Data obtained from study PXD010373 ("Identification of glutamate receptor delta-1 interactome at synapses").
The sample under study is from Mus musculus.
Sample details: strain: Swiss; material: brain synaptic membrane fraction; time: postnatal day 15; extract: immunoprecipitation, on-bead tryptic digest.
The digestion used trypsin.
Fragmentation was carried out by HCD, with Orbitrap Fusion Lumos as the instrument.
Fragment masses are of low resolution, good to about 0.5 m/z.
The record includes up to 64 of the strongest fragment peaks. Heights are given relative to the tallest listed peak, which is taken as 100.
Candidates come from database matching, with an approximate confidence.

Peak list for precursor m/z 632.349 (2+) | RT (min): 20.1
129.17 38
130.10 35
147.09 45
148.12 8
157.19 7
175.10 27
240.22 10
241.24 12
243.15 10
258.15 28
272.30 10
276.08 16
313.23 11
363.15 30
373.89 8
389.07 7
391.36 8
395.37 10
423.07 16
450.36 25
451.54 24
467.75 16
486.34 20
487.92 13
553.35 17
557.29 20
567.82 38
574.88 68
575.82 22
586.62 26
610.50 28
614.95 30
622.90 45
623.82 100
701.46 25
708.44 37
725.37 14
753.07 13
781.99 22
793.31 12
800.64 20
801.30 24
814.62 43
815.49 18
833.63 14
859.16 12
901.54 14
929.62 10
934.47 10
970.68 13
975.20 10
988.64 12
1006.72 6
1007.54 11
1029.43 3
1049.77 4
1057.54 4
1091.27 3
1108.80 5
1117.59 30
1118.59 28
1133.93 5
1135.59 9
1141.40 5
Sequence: TRTLQTLSSEK
ID confidence: very strong, 98%
Next best: n/a
Modifications: none
Share of listed intensity explained: 36%
Bonds covered: 6 of 10
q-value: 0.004
Protein match: Serine/threonine-protein kinase DCLK1 (Dclk1, Q9JLM8)
Order taken from the database: T1-R2, T3-T6
Peak labels:
129.17 38 y1-H2O
130.10 35 unassigned
147.09 45 y1
148.12 8 unassigned
157.19 7 unassigned
175.10 27 unassigned
240.22 10 b2-H2O
241.24 12 b2-NH3
243.15 10 unassigned
258.15 28 b2
272.30 10 unassigned
276.08 16 y2
313.23 11 unassigned
363.15 30 y3
373.89 8 unassigned
389.07 7 unassigned
391.36 8 unassigned
395.37 10 unassigned
423.07 16 unassigned
450.36 25 y4
451.54 24 unassigned
467.75 16 unassigned
486.34 20 unassigned
487.92 13 unassigned
553.35 17 unassigned
557.29 20 unassigned
567.82 38 unassigned
574.88 68 unassigned
575.82 22 unassigned
586.62 26 unassigned
610.50 28 unassigned
614.95 30 unassigned
622.90 45 unassigned
623.82 100 parent-H2O++
701.46 25 b6
708.44 37 unassigned
725.37 14 unassigned
753.07 13 unassigned
781.99 22 unassigned
793.31 12 unassigned
800.64 20 unassigned
801.30 24 unassigned
814.62 43 b7
815.49 18 b7 isotope
833.63 14 unassigned
859.16 12 unassigned
901.54 14 b8
929.62 10 unassigned
934.47 10 unassigned
970.68 13 unassigned
975.20 10 unassigned
988.64 12 b9
1006.72 6 y9
1007.54 11 unassigned
1029.43 3 unassigned
1049.77 4 unassigned
1057.54 4 unassigned
1091.27 3 unassigned
1108.80 5 unassigned
1117.59 30 b10
1118.59 28 unassigned
1133.93 5 unassigned
1135.59 9 unassigned
1141.40 5 unassigned